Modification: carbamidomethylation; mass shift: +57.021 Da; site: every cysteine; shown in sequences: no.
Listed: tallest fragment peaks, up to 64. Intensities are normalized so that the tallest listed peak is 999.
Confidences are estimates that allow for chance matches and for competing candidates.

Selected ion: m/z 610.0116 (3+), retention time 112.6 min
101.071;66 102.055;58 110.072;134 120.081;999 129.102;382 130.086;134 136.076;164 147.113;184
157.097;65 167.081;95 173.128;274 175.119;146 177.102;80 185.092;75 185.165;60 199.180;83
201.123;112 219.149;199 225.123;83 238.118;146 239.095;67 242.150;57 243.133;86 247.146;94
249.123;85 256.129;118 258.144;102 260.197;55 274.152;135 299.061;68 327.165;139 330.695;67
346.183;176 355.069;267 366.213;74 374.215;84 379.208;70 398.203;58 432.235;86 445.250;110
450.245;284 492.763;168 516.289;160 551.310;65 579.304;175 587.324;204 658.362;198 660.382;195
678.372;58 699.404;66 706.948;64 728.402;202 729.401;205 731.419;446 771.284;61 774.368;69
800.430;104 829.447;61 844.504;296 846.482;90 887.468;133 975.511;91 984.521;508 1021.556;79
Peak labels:
m/z 175.12: y1 +R
m/z 374.22: y4 +AAG
m/z 445.25: y5 +A
m/z 516.29: y6 +A
m/z 587.32: y7 +A
m/z 658.36: y8 +A
m/z 729.40: y9 +A
m/z 800.43: y10 +A
m/z 887.47: y11 +S
m/z 984.52: y12 +P
m/z 492.76: y12++
m/z 379.21: b4
m/z 450.25: b5 +A
m/z 274.15: b6++ +P
m/z 660.38: b7 +L
m/z 330.70: b7++
m/z 731.42: b8 +A
m/z 366.21: b8++
m/z 844.50: b9 +I
m/z 432.24: b5-H2O
m/z 238.12: internal PSA-H2O
m/z 242.15: internal GAL
m/z 256.13: internal PSA
m/z 327.17: internal PSAA
m/z 398.20: internal PSAAA
m/z 110.07: imm. H
Likeliest peptide: HGALAPLAIPSAAAAAAAAGR
Match confidence: secure
PTMs: none; Error: +0.8 ppm; Bonds covered: 15 of 20; Measured neutral mass: 1827.013 Da

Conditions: Sampled organism(s): Homo sapiens. Recorded for this sample: strain: primary erythroid progenitor (CFU-E) cells; material: whole cell lysate; clinical group: healthy donor; treatment: unstimulated, growth factor deprived; method: label-free LC-MS/MS, Q Exactive. MS/MS fragmentation: HCD.